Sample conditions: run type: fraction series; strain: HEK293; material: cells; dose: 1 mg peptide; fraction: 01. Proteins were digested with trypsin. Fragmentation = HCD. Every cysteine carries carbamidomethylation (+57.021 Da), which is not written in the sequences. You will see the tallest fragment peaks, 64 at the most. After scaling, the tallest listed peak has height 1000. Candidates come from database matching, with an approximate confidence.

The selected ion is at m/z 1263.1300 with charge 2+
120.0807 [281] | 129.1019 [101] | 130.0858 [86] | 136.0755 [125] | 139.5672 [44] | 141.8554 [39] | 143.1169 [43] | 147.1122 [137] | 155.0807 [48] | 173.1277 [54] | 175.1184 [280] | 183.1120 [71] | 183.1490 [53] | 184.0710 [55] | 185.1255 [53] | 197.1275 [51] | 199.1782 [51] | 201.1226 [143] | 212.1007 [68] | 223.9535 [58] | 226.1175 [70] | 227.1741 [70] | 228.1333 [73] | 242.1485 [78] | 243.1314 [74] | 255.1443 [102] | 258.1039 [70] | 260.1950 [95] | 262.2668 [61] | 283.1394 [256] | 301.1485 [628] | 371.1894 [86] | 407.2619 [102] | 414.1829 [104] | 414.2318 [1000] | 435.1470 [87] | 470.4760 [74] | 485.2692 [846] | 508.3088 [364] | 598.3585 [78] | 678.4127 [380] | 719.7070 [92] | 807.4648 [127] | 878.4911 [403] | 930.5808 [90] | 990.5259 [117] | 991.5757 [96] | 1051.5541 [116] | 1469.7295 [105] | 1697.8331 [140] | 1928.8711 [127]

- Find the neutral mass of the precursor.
  The neutral mass is 2524.245 Da, from (m/z − 1.00728) × 2.

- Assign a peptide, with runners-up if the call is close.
  [+43.0058]-GTVLALTENNFDDTIAEGITFIK
Est. probability: 99%

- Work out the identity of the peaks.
  120.0807 -> imm. F | 129.1019 -> y1-18 | 130.0858 -> y1-17 | 147.1122 -> y1 | 173.1277 -> TV-28 internal | 183.1120 -> TV-18 internal | 184.0710 -> b2-18 | 185.1255 -> LA internal | 201.1226 -> TV internal | 260.1950 -> y2 | 283.1394 -> b3-18 | 301.1485 -> b3 | 371.1894 -> IAEG internal | 407.2619 -> y3 | 414.2318 -> b4 | 485.2692 -> b5 | 508.3088 -> y4 | 678.4127 -> y6 | 878.4911 -> y8 | 991.5757 -> y9 | 1469.7295 -> y13 | 1697.8331 -> y15

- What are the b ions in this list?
  b3, b4 and b5.